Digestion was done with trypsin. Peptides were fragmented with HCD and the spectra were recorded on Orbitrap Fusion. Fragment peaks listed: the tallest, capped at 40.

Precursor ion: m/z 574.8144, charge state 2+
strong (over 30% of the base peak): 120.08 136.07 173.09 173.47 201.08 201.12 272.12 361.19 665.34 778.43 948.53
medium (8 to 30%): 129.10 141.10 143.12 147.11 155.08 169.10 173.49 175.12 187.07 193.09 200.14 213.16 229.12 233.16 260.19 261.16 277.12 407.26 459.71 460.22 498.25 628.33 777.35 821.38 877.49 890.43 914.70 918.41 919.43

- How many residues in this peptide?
  Its length is 10 residues.

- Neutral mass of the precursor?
  With 1.00728 as the proton mass, (m/z − 1.00728) × 2 = 1147.614 Da.

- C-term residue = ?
  K (lysine).

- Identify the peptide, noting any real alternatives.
  AEAVLEEFLK
Est. probability: 0.99

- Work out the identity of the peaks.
  120.08,Imm-F
129.10,y1-H2O
147.11,y1
173.09,a2
201.08,b2
260.19,y2
272.12,b3
407.26,y3
665.34,y5
778.43,y6
877.49,y7
948.53,y8